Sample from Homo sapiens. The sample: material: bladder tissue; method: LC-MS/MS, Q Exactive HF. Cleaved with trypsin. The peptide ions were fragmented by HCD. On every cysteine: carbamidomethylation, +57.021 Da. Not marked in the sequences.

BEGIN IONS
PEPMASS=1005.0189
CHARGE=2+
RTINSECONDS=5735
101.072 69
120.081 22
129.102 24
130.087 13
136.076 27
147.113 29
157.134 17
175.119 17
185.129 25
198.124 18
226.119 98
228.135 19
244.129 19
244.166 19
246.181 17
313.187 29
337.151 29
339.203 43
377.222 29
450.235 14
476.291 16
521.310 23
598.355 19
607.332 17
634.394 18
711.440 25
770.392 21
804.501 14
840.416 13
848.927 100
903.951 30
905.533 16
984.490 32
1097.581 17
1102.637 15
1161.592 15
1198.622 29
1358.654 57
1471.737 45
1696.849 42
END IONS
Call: LAQPQICTIDVYMVMVK (prob. 0.99)
Mods: only the fixed ones
Elemental formula: C89H149N21O25S3
Error: +1.8 ppm
Cleavages seen: 13 of 16
Measured neutral mass: 2008.023 Da
Annotated peaks: {"imm(Q)": 101.072, "y1-H2O": 129.102, "y1-NH3": 130.087, "imm(Y)": 136.076, "y1": 147.113, "a2": 157.134, "b2": 185.129, "int. QP-CO": 198.124, "int. QP": 226.119, "y2": 246.181, "b3": 313.187, "int. PQI": 339.203, "y3": 377.222, "y4": 476.291, "y5": 607.332, "y6": 770.392, "y14-NH3²⁺": 840.416, "y14²⁺": 848.927, "y15-H2O²⁺": 903.951, "y8": 984.490, "y9": 1097.581, "y10": 1198.622, "y11": 1358.654, "y12": 1471.737, "y14": 1696.849}